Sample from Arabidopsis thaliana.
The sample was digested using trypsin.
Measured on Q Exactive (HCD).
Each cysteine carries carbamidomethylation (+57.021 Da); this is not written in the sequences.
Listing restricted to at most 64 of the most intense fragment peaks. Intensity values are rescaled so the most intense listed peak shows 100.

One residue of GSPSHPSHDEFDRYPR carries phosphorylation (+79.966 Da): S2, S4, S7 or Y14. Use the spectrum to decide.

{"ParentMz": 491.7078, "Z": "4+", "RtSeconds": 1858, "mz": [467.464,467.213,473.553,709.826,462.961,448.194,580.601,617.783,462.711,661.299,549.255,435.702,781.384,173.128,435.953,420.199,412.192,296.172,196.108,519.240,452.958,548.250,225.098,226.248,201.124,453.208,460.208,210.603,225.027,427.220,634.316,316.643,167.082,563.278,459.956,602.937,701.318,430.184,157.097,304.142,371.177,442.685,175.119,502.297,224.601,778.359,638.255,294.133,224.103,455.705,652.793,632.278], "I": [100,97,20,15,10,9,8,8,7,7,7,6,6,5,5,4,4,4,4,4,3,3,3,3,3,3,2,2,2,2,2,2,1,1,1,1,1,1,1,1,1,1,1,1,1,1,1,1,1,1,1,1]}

The fragment evidence, b2 at 225.027, y13^3 at 548.250 and y14^3 at 580.601, agrees with S2 but not with S4. Take y11^3 at 473.553, y14^3 at 580.601 and y11^2 at 709.826: this evidence fits S2 and not S7. Ion evidence (y11^3 at 473.553, y14^3 at 580.601 and y11^2 at 709.826) fits S2, not Y14. S2 carries the modification: GS(+79.97)PSHPSHDEFDRYPR.

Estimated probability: 0.95
Next best: GSPS(+79.97)HPSHDEFDRYPR, 0.05
Peak labels for the leading candidate: y1 (175.119); b3-H3PO4 (224.103); b5-H3PO4^2 (224.601); b2 (225.027); internal SH (225.098); y4^2 (296.172); b7-H3PO4^2 (316.643); y9^3 (412.192); y6^2 (427.220); y14^4 (435.702); y14^4 13C (435.953); b9-H3PO4^2 (442.685); b5-H3PO4 (448.194); p-H3PO4^4 (467.213); p-H3PO4^4 13C (467.464); y11^3 (473.553); y12^3 (519.240); y13^3 (548.250); y8^2 (549.255); y14^3 (580.601); y9^2 (617.783); b7-H3PO4 (632.278); b12-H3PO4^2 (638.255); y10-NH3^2 (652.793); y10^2 (661.299); y11-NH3^2 (701.318); y11^2 (709.826); y12^2 (778.359)